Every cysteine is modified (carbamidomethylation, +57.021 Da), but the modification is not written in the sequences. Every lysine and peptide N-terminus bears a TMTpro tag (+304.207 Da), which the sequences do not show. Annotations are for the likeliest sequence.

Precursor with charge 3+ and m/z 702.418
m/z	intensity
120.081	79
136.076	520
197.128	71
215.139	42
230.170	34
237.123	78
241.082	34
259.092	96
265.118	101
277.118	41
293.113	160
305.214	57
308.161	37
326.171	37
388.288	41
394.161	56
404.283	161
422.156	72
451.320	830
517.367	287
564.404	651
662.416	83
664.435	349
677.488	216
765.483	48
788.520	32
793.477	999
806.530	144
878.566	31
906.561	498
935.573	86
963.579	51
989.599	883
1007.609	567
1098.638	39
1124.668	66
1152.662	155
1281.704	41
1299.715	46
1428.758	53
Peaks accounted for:
451.320: y1 +K
564.404: y2 +L
677.488: y3 +L
806.530: y4 +E
935.573: y5 +E
1098.638: y6 +Y
404.283: b1 +V
517.367: b2 +I
664.435: b3 +F
793.477: b4 +E
906.561: b5 +L
1007.609: b6 +T
1299.715: b8 +YE
1428.758: b9 +E
788.520: y4-H2O
989.599: b6-H2O
1152.662: b7-H2O
1281.704: b8-H2O
765.483: a4
878.566: a5
197.128: LT-H2O internal
215.139: LT internal
237.123: TY-CO internal
241.082: EE-H2O internal
259.092: EE internal
265.118: TY internal
277.118: FE internal
293.113: YE internal
394.161: TYE internal
422.156: YEE internal
120.081: imm F
136.076: imm Y
305.214: intact tag
Proposed peptides:
1) VIFELTYEELLK | secure, 99%
Chemical formula: C88[13C]14H163N15[15N]4O27 | Neutral mass: 2104.232 Da | Order not shown by the fragments: none

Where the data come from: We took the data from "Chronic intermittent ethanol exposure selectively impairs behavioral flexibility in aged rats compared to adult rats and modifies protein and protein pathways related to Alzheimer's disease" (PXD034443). The sample was sourced from Rattus norvegicus. Sample conditions: material: hippocampus; time: aged (70 weeks old at start); tmt mix: ethanol gavage and water gavage rats; fraction: 9. Protease used: trypsin. What were the spectra measured on? Q Exactive HF.